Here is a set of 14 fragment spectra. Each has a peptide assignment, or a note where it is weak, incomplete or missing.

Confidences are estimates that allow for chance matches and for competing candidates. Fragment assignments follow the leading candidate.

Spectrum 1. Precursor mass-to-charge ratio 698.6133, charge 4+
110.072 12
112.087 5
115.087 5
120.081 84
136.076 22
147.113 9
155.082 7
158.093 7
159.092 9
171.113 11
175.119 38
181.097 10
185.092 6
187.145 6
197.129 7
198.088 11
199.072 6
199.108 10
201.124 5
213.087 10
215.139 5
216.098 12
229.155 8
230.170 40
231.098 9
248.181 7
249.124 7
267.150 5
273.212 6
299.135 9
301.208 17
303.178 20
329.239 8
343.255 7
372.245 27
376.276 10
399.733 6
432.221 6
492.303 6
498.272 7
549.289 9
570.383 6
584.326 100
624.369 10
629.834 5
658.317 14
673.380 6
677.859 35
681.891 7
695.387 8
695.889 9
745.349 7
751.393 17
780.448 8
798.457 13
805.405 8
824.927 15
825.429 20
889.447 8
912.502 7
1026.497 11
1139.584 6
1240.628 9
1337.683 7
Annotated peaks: R-NH3 immonium = 112.087; F immonium = 120.081; y1-NH3 = 158.093; PT-CO internal = 171.113; y1 = 175.119; PT-H2O internal = 181.097; PD-CO internal = 185.092; IT-CO internal = 187.145; IT-H2O internal = 197.129; TN-H2O internal = 198.088; PT internal = 199.108; LS internal = 201.124; PD internal = 213.087; IT internal = 215.139; TN internal = 216.098; intact tag = 230.170; TE internal = 231.098; a1 = 273.212; b1 = 301.208; y2 = 303.178; b2 = 372.245; y3 = 432.221; b4 = 584.326; y5 = 658.317; y12²⁺ = 677.859; y13²⁺ = 751.393; b6-H2O = 780.448; b6 = 798.457; y14²⁺ = 824.927; y14²⁺ isotope = 825.429; y15²⁺ = 889.447; b7 = 912.502; y9-NH3 = 1026.497; y10-NH3 = 1139.584; y11-NH3 = 1240.628; y12-NH3 = 1337.683
ID: (+229.16)-AAPDITNTEFFPTLSAARPEEQR selected as M+1 0.99
Bond coverage: 13 of 22
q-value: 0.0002
Order not shown by the fragments: P3-D4, I5-T6, P12-R18, P19-E20

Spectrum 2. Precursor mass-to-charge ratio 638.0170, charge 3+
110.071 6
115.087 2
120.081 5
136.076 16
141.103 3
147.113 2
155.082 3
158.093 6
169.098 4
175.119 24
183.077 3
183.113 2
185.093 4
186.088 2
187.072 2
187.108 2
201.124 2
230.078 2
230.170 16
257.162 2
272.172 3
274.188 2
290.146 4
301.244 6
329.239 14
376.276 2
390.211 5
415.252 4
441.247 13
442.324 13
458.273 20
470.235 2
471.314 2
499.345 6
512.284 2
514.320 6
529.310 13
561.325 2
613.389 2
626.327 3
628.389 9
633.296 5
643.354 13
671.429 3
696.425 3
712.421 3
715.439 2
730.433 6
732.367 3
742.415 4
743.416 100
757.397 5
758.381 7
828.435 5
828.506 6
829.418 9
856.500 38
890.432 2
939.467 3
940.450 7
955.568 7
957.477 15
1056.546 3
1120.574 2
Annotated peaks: AP-CO internal = 141.103; y1-NH3 = 158.093; AP internal = 169.098; y1 = 175.119; PS internal = 185.093; NA internal = 186.088; GE internal = 187.072; SV internal = 187.108; N(+0.98)N internal = 230.078; intact tag = 230.170; y2-NH3 = 257.162; y2 = 274.188; a1 = 301.244; b1 = 329.239; y4-NH3 = 441.247; b2 = 442.324; y4 = 458.273; y9-H2O²⁺ = 470.235; b3 = 499.345; y5-NH3 = 512.284; y5 = 529.310; y6-NH3 = 626.327; b4 = 628.389; y6 = 643.354; b5 = 743.416; y7 = 758.381; a6 = 828.506; y8 = 829.418; b6 = 856.500; y9-H2O = 939.467; y9-NH3 = 940.450; b7 = 955.568; y9 = 957.477; y10 = 1056.546
ID: (+229.16)-VIGEDLVQAN(+0.98)NAPSVR 0.90; else (+229.16)-VIGEDLVQ(+0.98)ANNAPSVR 0.10
Same sequence; the site is what is uncertain.
Precursor mass error: +1.4 ppm
Bond coverage: 14 of 15
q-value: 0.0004
Order not shown by the fragments: P13-S14

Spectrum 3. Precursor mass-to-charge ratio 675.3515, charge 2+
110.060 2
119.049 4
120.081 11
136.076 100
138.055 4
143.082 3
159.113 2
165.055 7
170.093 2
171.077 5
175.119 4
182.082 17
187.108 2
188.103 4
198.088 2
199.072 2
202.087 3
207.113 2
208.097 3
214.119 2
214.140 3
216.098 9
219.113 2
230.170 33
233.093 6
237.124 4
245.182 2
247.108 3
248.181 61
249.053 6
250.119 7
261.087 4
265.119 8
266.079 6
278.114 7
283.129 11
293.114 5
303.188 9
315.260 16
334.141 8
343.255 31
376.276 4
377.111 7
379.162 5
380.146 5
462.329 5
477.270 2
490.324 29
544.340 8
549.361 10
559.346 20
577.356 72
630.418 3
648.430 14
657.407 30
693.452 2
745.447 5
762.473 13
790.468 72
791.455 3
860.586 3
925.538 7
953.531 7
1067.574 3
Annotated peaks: F immonium = 120.081; Y immonium = 136.076; SV-CO internal = 159.113; y1 = 182.082; SV internal = 187.108; NT-CO internal = 188.103; NT-H2O internal = 198.088; VN internal = 214.119; NT internal = 216.098; intact tag = 230.170; NY-CO internal = 250.119; y2-H2O = 265.119; NY internal = 278.114; y2 = 283.129; a1 = 315.260; b1 = 343.255; y3-H2O = 379.162; y3-NH3 = 380.146; a2 = 462.329; b2 = 490.324; a3 = 549.361; b3-H2O = 559.346; b3 = 577.356; a5 = 762.473; b5 = 790.468; a6 = 925.538; b6 = 953.531; b7 = 1067.574
ID: (+229.16)-IFSVNYNTY 0.99
Precursor mass error: +1.4 ppm
Bond coverage: 7 of 8
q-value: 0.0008
Cleavage: one end was not made by the enzyme
Order not shown by the fragments: V4-N5

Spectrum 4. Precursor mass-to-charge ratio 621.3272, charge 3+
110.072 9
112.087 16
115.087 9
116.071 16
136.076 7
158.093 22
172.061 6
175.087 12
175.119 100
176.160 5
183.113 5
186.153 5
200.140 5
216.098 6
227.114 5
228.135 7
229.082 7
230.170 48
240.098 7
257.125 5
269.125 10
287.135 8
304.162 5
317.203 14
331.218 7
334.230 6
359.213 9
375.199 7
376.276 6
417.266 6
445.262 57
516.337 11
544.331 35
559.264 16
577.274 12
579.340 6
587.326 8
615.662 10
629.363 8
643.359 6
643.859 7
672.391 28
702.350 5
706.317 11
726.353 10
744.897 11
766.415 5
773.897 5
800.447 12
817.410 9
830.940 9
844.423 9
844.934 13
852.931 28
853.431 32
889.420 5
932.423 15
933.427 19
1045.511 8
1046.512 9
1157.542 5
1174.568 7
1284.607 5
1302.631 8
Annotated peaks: R-NH3 immonium = 112.087; y1-NH3 = 158.093; y1 = 175.119; QV-CO internal = 200.140; QV internal = 228.135; intact tag = 230.170; QQ internal = 257.125; y2-NH3 = 287.135; y2 = 304.162; b1 = 317.203; y3 = 375.199; a2 = 417.266; b2 = 445.262; a3 = 516.337; b3 = 544.331; y4-H2O = 559.264; y4 = 577.274; b9²⁺ = 643.359; b9²⁺ isotope = 643.859; b4 = 672.391; y5 = 706.317; b5 = 800.447; y7-NH3 = 932.423; y8-NH3 = 1045.511; y8-NH3 isotope = 1046.512
ID: (+229.16)-SQVQQLSREW(+15.99)AER 0.90
Precursor mass error: -2.5 ppm
Bond coverage: 10 of 12
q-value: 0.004
Order not shown by the fragments: L6-R8

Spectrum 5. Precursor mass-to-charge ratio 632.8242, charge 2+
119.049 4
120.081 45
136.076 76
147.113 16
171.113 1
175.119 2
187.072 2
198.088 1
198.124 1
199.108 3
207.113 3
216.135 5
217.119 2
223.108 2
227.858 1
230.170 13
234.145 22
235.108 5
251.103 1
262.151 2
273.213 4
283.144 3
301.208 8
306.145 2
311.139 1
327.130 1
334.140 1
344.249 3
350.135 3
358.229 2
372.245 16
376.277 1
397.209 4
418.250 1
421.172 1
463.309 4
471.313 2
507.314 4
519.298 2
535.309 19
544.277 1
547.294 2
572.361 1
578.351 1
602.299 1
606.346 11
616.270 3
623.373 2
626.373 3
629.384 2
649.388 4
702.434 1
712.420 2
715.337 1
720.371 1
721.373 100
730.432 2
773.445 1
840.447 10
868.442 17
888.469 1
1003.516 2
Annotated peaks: F immonium = 120.081; Y immonium = 136.076; intact tag = 230.170; b3 = 306.145; ADF internal = 334.140; YAD internal = 350.135; y1 = 376.277; AYAD internal = 421.172; y2 = 463.309; y3 = 626.373; y4 = 773.445; y5 = 888.469
ID: AAYADFYSK(+229.16) 0.80; else another sequence or form 0.20

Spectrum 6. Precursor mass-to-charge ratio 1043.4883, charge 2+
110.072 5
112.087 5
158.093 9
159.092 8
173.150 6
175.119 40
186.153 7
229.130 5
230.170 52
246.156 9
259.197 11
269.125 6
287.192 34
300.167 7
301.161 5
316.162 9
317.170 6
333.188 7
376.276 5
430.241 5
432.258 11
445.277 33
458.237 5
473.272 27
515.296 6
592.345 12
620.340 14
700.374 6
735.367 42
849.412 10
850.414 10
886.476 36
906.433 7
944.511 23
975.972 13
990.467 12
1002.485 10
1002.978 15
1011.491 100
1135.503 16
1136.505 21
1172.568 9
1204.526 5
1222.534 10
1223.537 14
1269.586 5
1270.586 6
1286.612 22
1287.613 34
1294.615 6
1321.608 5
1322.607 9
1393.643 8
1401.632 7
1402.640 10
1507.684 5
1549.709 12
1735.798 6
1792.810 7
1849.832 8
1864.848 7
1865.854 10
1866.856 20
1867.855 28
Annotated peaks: R-NH3 immonium = 112.087; y1-NH3 = 158.093; W immonium = 159.092; y1 = 175.119; y2-NH3 = 229.130; intact tag = 230.170; y2 = 246.156; a1 = 259.197; b1 = 287.192; y3-NH3 = 316.162; y3 = 333.188; y4 = 432.258; a2 = 445.277; b2 = 473.272; y5-CH4SO = 515.296; a3 = 592.345; b3 = 620.340; y7-CH4SO = 700.374; b4 = 735.367; b5 = 849.412; b5 isotope = 850.414; y9-CH4SO = 886.476; b6 = 906.433; b9 = 1135.503; b9 isotope = 1136.505; y13-CH4SO = 1172.568; b10-H2O = 1204.526; b10 = 1222.534; b10 isotope = 1223.537; y14-CH4SO = 1286.612; y14-CH4SO isotope = 1287.613; b11 = 1321.608; b11 isotope = 1322.607; y15-CH4SO = 1401.632; y15-CH4SO isotope = 1402.640
ID: (+229.16)-GWFDNGGGDSVANM(+15.99)VSAR selected as M+1 0.99
Bond coverage: 13 of 17
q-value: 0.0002
Order not shown by the fragments: G7-D9, A12-M14

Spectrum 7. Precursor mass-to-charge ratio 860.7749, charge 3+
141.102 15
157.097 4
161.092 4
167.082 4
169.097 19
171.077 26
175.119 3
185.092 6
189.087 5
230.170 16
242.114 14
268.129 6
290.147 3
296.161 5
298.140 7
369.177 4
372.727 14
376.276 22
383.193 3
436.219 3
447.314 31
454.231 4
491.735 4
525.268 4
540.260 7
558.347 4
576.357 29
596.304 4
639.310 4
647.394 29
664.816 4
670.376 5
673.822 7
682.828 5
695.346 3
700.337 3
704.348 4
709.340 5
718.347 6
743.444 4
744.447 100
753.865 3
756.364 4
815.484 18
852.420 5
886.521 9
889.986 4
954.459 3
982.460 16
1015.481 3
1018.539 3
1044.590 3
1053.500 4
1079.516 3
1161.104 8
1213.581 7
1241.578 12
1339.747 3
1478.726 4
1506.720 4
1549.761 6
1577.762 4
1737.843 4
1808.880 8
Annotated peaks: AP-CO internal = 141.102; PS-CO internal = 157.097; a2 = 161.092; PS-H2O internal = 167.082; AP internal = 169.097; b2-H2O = 171.077; PS internal = 185.092; b2 = 189.087; intact tag = 230.170; b3-H2O = 242.114; PPT internal = 296.161; PAE internal = 298.140; APAE internal = 369.177; y5²⁺ = 372.727; y1 = 376.276; PPTS internal = 383.193; y2 = 447.314; PPTSA internal = 454.231; PPTSAA internal = 525.268; y3-H2O = 558.347; y3 = 576.357; y4 = 647.394; y12²⁺ = 670.376; b14-H2O²⁺ = 709.340; b14²⁺ = 718.347; y5 = 744.447; y6 = 815.484; y7 = 886.521; y16²⁺ = 889.986; b10 = 1015.481; y18²⁺ = 1018.539; y9 = 1044.590; y21²⁺ = 1161.104; a12 = 1213.581; b12 = 1241.578; y12 = 1339.747
ID: TSAPSTEQGRPEPPTSAAAPAEAK(+229.16) 0.99
Precursor mass error: -0.1 ppm
Bond coverage: 15 of 23
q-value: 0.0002
Order not shown by the fragments: T1-S2, P4-T6, E7-Q8, G9-R10, P11-E12, S16-A17

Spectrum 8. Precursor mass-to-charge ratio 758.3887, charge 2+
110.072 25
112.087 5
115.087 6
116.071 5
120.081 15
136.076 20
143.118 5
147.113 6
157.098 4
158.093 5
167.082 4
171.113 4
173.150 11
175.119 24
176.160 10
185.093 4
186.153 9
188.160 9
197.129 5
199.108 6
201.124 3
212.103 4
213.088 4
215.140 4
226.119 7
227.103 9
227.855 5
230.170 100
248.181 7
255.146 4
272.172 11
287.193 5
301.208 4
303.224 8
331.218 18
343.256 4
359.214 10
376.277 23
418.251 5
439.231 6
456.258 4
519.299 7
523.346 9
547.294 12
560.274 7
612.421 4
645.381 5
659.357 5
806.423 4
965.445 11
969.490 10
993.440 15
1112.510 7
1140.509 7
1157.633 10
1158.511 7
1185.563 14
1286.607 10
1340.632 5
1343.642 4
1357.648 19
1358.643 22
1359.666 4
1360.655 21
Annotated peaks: F immonium = 120.081; Y immonium = 136.076; intact tag = 230.170; a1 = 303.224; b1 = 331.218; y1 = 376.277; b2 = 418.251; a3 = 519.299; y2 = 523.346; b3 = 547.294; y5 = 806.423; a7 = 965.445; y6 = 969.490; b7 = 993.440; a8 = 1112.510; b8 = 1140.509; y8 = 1185.563
ID: (+229.16)-TSEYD(-18.01)GEFK(+229.16) 0.80; else (+229.16)-TSEYDGE(-18.01)FK(+229.16) 0.10
Same sequence; the site is what is uncertain.

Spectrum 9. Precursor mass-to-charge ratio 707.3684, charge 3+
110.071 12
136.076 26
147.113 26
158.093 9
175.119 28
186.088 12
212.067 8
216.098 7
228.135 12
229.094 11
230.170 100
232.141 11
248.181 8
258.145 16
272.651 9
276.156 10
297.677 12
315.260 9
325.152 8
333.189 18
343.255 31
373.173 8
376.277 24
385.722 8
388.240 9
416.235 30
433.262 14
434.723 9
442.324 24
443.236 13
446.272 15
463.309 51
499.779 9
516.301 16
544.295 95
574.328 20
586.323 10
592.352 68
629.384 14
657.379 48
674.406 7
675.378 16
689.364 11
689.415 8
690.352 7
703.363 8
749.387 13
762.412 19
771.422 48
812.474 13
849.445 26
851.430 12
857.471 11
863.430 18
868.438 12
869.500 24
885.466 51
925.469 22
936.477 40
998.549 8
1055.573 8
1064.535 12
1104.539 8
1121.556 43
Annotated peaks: y1-NH3 = 158.093; y1 = 175.119; GQ internal = 186.088; QS internal = 216.098; LN internal = 228.135; NN internal = 229.094; intact tag = 230.170; y2 = 232.141; y3 = 333.189; a2 = 388.240; b2 = 416.235; y4 = 446.272; a3 = 516.301; b3 = 544.295; y5 = 574.328; a4 = 629.384; b4 = 657.379; y6 = 675.378; y7 = 762.412; b5 = 771.422; y8 = 849.445; a6 = 857.471; b6-NH3 = 868.438; b6 = 885.466; y9 = 936.477; b7 = 998.549; b8 = 1055.573; y10 = 1064.535; y11-NH3 = 1104.539; y11 = 1121.556
ID: (+229.16)-GEQLNNLGQSSSTQITGR selected as M+1 0.99
Bond coverage: 16 of 17
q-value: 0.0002
Order not shown by the fragments: G1-E2

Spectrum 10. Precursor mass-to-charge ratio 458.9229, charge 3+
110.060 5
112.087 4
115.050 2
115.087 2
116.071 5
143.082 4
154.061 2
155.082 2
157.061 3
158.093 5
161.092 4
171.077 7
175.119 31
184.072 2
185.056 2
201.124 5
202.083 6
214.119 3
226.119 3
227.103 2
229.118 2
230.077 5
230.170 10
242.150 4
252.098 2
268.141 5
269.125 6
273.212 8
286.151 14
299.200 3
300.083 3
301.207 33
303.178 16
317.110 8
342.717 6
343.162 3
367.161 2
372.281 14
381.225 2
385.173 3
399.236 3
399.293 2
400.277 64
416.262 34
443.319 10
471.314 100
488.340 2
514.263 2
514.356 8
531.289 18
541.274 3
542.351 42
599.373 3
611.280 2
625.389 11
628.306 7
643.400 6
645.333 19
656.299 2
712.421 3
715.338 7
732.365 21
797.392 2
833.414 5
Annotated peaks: R-NH3 immonium = 112.087; AA-CO internal = 115.087; AA internal = 143.082; y1-NH3 = 158.093; y1 = 175.119; SN-H2O internal = 184.072; DL-CO internal = 201.124; SN internal = 202.083; DL internal = 229.118; ND internal = 230.077; intact tag = 230.170; LQ internal = 242.150; a1 = 273.212; y2-NH3 = 286.151; b1 = 301.207; y2 = 303.178; SND internal = 317.110; NDL internal = 343.162; a2 = 372.281; y3-NH3 = 399.236; b2 = 400.277; y3 = 416.262; a3 = 443.319; b3 = 471.314; y4-NH3 = 514.263; a4 = 514.356; y4 = 531.289; b4 = 542.351; b5-H2O = 625.389; y5-NH3 = 628.306; b5 = 643.400; y5 = 645.333; b6-H2O = 712.421; y6-NH3 = 715.338; y6 = 732.365; y7 = 833.414
ID: (+229.16)-AVAATSNDLQR 0.75; else another sequence or form 0.25

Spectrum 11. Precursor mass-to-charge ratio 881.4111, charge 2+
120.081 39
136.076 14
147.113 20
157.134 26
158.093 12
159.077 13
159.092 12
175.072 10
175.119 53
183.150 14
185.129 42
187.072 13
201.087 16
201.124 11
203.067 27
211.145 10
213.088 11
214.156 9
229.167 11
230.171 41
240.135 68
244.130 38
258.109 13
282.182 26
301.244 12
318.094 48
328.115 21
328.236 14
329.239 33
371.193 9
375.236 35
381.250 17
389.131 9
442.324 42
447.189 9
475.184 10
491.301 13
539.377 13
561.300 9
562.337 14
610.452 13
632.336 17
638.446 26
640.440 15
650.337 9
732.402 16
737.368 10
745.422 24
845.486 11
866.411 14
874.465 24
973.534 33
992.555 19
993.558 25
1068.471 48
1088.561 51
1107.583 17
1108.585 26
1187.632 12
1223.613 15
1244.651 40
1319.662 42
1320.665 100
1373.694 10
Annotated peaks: y1-NH3 = 158.093; a2 = 175.072; y1 = 175.119; b2 = 203.067; AEG internal = 258.109; b3 = 318.094; GVDV internal = 371.193; y3 = 375.236; b4 = 389.131; y5 = 561.300; y6 = 632.336; y7 = 745.422; y8 = 874.465; y9 = 973.534; y10 = 1088.561; y11 = 1187.632; y12 = 1244.651; y13 = 1373.694
ID: SDDAEGVDVELAADLSR 0.99
Precursor mass error: +0.7 ppm
Bond coverage: 13 of 16
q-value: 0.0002
Order not shown by the fragments: S1-D2, A13-D14, L15-S16

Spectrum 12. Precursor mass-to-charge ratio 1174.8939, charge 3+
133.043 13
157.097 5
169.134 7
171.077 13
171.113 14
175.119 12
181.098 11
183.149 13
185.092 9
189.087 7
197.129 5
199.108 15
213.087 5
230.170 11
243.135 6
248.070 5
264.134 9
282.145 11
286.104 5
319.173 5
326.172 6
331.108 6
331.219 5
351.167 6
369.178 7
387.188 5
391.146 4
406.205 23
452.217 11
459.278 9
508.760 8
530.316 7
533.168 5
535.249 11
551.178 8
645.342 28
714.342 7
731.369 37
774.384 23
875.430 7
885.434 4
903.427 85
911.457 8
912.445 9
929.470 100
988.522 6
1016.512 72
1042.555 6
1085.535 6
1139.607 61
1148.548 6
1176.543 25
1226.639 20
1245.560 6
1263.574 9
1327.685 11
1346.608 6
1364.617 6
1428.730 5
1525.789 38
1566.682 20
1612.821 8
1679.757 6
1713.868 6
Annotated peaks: C(cam) immonium = 133.043; SP-CO internal = 157.097; PV-CO internal = 169.134; ST-H2O internal = 171.077; PT-CO internal = 171.113; y1 = 175.119; PT-H2O internal = 181.098; SP internal = 185.092; ST internal = 189.087; PV internal = 197.129; PT internal = 199.108; intact tag = 230.170; EI internal = 243.135; C(+57.02)S internal = 248.070; y3 = 319.173; PVE internal = 326.172; b1 = 331.219; TSPT internal = 387.188; STSD internal = 391.146; y4 = 406.205; b2 = 459.278; b3 = 530.316; y5 = 535.249; b4 = 645.342; y7-NH3 = 714.342; y7 = 731.369; b5 = 774.384; a6 = 875.430; b6 = 903.427; y9-H2O = 911.457; y9-NH3 = 912.445; y9 = 929.470; a7 = 988.522; b7 = 1016.512; y10 = 1042.555; y11 = 1139.607; a8 = 1148.548; b8 = 1176.543; y12 = 1226.639; b9-H2O = 1245.560; b9 = 1263.574; y13 = 1327.685; b10-H2O = 1346.608; b10 = 1364.617; y14 = 1428.730; y15 = 1525.789; b12 = 1566.682; y16 = 1612.821; b13 = 1679.757; y17 = 1713.868
ID: (+229.16)-TQADEEIC(+57.02)STSDLETSPTTSPIPTPVESGSR selected as M+1 0.99
Bond coverage: 26 of 30
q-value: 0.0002
Order not shown by the fragments: S11-D12, P23-T24, P25-V26, G29-S30

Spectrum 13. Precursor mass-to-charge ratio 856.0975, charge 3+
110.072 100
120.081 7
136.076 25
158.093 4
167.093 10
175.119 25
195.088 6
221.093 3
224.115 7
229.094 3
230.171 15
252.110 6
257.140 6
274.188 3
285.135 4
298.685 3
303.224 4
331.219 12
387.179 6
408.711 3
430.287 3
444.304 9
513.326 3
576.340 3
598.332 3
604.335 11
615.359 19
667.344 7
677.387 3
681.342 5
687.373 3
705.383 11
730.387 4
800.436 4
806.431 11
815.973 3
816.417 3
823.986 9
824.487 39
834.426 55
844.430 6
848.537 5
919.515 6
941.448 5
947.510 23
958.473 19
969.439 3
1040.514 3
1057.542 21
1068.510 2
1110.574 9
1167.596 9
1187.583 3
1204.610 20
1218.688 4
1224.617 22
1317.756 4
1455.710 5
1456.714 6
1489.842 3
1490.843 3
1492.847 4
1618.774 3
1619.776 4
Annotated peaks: H immonium = 110.072; F immonium = 120.081; Y immonium = 136.076; y1-NH3 = 158.093; GH-CO internal = 167.093; y1 = 175.119; GH internal = 195.088; YG internal = 221.093; NN internal = 229.094; intact tag = 230.171; GGH internal = 252.110; HF-CO internal = 257.140; y2 = 274.188; HF internal = 285.135; a1 = 303.224; b1 = 331.219; b2 = 444.304; a3 = 576.340; y5-NH3 = 598.332; b3 = 604.335; y5 = 615.359; a4 = 677.387; b10²⁺ = 681.342; b4-H2O = 687.373; b4 = 705.383; y6 = 730.387; a5 = 806.431; b5-H2O = 816.417; b5 = 834.426; y7 = 844.430; a6 = 919.515; y8-NH3 = 941.448; b6 = 947.510; y8 = 958.473; y9-NH3 = 1040.514; y9 = 1057.542; b7 = 1110.574; b8 = 1167.596; y10-NH3 = 1187.583; y10 = 1204.610; b9 = 1224.617; y13 = 1455.710; y13 isotope = 1456.714; y14 = 1618.774; y14 isotope = 1619.776
ID: (+229.16)-TLC(+57.02)TEIYGGHFVNNDNNLVR selected as M+1 0.99
Bond coverage: 17 of 19
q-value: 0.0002
Order not shown by the fragments: N16-L18

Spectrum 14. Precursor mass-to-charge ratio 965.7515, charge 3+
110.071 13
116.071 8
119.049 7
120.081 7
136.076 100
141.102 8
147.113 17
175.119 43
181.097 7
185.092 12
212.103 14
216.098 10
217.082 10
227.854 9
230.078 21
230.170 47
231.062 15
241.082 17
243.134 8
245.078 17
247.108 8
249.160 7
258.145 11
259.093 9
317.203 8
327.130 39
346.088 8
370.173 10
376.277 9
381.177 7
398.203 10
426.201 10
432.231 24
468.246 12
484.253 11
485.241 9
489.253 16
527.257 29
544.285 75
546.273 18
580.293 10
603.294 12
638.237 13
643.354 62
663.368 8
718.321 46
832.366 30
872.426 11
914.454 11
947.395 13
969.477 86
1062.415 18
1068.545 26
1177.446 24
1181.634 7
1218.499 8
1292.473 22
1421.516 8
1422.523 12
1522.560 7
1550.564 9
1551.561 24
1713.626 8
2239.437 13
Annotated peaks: Y immonium = 136.076; y1 = 175.119; PN internal = 212.103; SQ internal = 216.098; DE-CO internal = 217.082; DN internal = 230.078; intact tag = 230.170; DD internal = 231.062; EE-H2O internal = 241.082; DE internal = 245.078; EE internal = 259.093; b1 = 317.203; PND internal = 327.130; DDD internal = 346.088; PGSQ internal = 370.173; VPND internal = 426.201; b2 = 432.231; y9²⁺ = 485.241; b3 = 489.253; y5-NH3 = 527.257; y5 = 544.285; b4 = 546.273; b5 = 603.294; y6 = 643.354; b6 = 718.321; b7 = 832.366; y8 = 872.426; b8 = 947.395; y9 = 969.477; b9 = 1062.415; y10 = 1068.545; b10 = 1177.446; y11 = 1181.634; b11 = 1292.473; b12 = 1421.516; b12 isotope = 1422.523; a13 = 1522.560; b13 = 1550.564; b13 isotope = 1551.561; b14 = 1713.626
ID: (+229.16)-SDGGGDNDDDDEEYIVPNDVPGSQR selected as M+1 0.99
Bond coverage: 20 of 24
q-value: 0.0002
Order not shown by the fragments: N18-D19, P21-Q24

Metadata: The biological source of the sample is Drosophila melanogaster. Peptides were produced with trypsin as the protease. The peptide ions were fragmented by HCD.